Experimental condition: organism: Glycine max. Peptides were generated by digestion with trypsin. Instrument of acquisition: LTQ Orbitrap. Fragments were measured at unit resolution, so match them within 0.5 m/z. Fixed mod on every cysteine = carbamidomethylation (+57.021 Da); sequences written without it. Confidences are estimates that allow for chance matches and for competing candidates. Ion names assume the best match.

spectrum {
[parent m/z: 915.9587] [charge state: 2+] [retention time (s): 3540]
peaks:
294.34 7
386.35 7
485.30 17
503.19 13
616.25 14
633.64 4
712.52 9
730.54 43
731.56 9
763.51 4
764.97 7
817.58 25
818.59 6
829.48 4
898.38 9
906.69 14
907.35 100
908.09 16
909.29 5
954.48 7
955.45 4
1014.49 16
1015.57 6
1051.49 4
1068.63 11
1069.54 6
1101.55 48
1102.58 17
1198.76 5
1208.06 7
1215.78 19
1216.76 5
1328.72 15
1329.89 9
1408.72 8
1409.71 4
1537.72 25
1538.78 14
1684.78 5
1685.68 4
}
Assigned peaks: 294.34 -> y2 +FK, 633.64 -> y5 +PLE, 730.54 -> y6 +P, 817.58 -> y7 +S, 954.48 -> y8 +H, 1068.63 -> y9 +N, 1215.78 -> y10 +F, 1328.72 -> y11 +L, 764.97 -> y13(2+) +TV, 829.48 -> y14(2+) +E, 503.19 -> b4, 616.25 -> b5 +L, 763.51 -> b6 +F, 1014.49 -> b8 +NH, 1101.55 -> b9 +S, 1408.72 -> b12 +PPL, 1537.72 -> b13 +E, 1684.78 -> b14 +F, 712.52 -> y6-H2O, 1051.49 -> y9-NH3, 386.35 -> b3-H2O, 485.30 -> b4-H2O, 907.35 -> precursor-H2O(2+), 731.56 -> y6+i, 818.59 -> y7+i, 955.45 -> y8+i, 1015.57 -> b8+i, 1069.54 -> y9+i, 1102.58 -> b9+i, 1216.76 -> y10+i, 1329.89 -> y11+i, 1538.78 -> b13+i, 1685.68 -> b14+i
Interpretation: [Acetyl]-METVLFNHSPPLEFK
ID confidence: confident, 99%
PTMs: acetylation on the N-terminus
Theoretical neutral mass: 1829.9022 Da
Error: +0.3 ppm
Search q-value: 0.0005
Neutral mass: 1829.903 Da
Order not fixed by the main ion series: T3-V4, P11-L12